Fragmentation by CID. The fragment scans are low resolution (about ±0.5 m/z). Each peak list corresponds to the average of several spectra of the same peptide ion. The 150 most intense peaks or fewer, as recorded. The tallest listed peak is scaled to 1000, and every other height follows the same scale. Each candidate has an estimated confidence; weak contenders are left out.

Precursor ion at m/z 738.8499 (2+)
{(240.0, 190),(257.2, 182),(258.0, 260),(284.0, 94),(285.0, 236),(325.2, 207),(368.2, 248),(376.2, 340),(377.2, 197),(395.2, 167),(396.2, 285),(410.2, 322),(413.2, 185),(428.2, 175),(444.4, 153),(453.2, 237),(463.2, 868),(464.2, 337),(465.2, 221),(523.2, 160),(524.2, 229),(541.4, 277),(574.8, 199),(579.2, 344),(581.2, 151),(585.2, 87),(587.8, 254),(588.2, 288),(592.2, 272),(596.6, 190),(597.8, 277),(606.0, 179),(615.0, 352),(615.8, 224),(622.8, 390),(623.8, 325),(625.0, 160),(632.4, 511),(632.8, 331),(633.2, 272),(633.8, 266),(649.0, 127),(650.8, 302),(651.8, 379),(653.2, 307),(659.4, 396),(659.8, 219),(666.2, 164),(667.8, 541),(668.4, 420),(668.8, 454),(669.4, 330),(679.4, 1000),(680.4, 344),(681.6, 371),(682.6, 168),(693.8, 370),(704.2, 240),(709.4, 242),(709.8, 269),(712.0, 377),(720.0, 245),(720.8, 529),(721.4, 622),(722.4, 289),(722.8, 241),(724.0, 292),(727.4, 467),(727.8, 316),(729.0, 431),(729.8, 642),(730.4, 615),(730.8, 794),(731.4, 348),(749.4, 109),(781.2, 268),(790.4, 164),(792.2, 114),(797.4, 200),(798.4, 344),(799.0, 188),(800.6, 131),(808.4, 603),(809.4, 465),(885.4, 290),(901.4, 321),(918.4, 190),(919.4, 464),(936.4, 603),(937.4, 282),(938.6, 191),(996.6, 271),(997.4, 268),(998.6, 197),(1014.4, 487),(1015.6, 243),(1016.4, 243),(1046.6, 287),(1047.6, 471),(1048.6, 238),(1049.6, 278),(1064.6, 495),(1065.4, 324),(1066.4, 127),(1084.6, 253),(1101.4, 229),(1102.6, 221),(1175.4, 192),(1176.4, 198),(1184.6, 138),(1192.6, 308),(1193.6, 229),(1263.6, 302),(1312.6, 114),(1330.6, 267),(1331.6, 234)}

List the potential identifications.
  AAAAQQQESESTQK (confidence 99%)

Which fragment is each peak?
y3: 376.2
y4: 463.2
y5: 592.2
y6: 679.4
y7: 808.4
y8: 936.4
y9: 1064.6
y10: 1192.6
y11: 1263.6
y11++: 632.4
y12++: 667.8
b4: 285.0
b5: 413.2
b6: 541.4
b8: 798.4
b9: 885.4
b10: 1014.4
b11: 1101.4
b13: 1330.6
y7-H2O: 790.4
y8-H2O: 918.4
b5-H2O: 395.2
b5-NH3: 396.2
b6-H2O: 523.2
b6-NH3: 524.2
b12-H2O: 1184.6
b13-H2O: 1312.6
a4 or y2-H2O: 257.2
parent-H2O++: 729.8
y4 iso1: 464.2
y6 iso1: 680.4
y8 iso1: 937.4
b10 iso1: 1015.6
y9 iso1: 1065.4
y10 iso1: 1193.6
b13 iso1: 1331.6

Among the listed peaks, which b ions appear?
b4, b5, b6, b8, b9, b10, b11 and b13.

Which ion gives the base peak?
What appears at m/z 679.4 is y6, namely the last 6 residues (SESTQK), charge 1+.

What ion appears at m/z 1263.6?
It is y11 at m/z 1263.6: the last 11 residues (AQQQESESTQK), charge 1+.

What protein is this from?
Green-sensitive opsin-1 (opn1mw1, Q9W6A5), residues 232 to 245 (not unique: other genes encoding it, 3).